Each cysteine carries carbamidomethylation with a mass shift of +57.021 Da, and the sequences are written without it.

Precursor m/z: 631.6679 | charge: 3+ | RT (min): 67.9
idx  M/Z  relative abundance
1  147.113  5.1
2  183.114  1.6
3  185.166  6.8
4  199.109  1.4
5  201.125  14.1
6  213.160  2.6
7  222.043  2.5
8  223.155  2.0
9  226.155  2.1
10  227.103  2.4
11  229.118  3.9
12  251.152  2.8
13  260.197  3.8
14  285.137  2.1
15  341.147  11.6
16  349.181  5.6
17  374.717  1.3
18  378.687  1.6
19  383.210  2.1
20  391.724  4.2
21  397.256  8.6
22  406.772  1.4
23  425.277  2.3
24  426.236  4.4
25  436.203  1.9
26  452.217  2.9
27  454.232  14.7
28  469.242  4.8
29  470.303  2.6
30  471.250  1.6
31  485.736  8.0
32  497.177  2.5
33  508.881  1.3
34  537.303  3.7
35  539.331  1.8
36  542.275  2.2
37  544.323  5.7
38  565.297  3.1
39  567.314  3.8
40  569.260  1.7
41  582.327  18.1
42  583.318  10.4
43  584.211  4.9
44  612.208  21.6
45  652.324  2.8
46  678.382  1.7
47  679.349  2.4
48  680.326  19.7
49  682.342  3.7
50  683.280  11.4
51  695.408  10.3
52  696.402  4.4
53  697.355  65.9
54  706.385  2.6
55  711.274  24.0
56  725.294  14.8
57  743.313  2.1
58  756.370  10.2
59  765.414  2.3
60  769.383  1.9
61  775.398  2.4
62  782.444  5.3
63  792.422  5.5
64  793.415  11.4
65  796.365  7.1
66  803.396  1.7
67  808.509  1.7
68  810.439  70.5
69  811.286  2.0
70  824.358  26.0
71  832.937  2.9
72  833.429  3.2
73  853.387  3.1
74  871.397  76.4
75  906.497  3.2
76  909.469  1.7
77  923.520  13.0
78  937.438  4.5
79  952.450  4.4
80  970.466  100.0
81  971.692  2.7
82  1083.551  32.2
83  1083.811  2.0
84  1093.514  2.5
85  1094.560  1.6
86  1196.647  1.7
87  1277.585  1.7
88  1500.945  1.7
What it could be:
#1 DLKPENILVDN[-17.0265]DFHIK [75%]
#2 other [25%]
Precursor neutral mass: 1891.982 Da
Peak assignments: 147.113 = y1+, 185.166 = internal LV-CO, 199.109 = internal PE-CO, 201.125 = a2+, 213.160 = internal LV, 223.155 = internal HI-CO, 226.155 = internal KP, 227.103 = internal PE, 229.118 = b2+, 251.152 = internal HI, 260.197 = y2+, 285.137 = internal FH, 341.147 = internal PEN, 349.181 = b6++, 378.687 = y6++, 397.256 = y3+, 436.203 = y7++, 454.232 = internal PENI, 469.242 = internal KPEN, 485.736 = y8++, 497.177 = internal N[-17.0265]DFH, 542.275 = y9++, 544.323 = y4+, 565.297 = b5-H2O+, 567.314 = internal PENIL, 679.349 = b6-H2O+, 680.326 = b6-NH3+, 697.355 = b6+, 756.370 = y6+, 782.444 = a7+, 792.422 = b7-H2O+, 793.415 = b7-NH3+, 810.439 = b7+, 832.937 = y14++, 853.387 = y7-H2O+, 871.397 = y7+, 906.497 = b8-NH3+, 923.520 = b8+, 952.450 = y8-H2O+, 970.466 = y8+, 1083.551 = y9+, 1196.647 = y10+

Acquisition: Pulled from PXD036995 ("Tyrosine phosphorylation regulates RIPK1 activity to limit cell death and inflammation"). The sample originates from Homo sapiens. Conditions of this sample: strain: HEK293T; material: cells; genotype: overexpression of Flag-tagged human RIPK1; treatment: anti-Flag pull-down of Flag-RIPK1; extract: anti-Flag immunoprecipitate, in-gel tryptic digest. The protease here was trypsin. For these measurements the instrument was Orbitrap Fusion and fragmentation was done by HCD.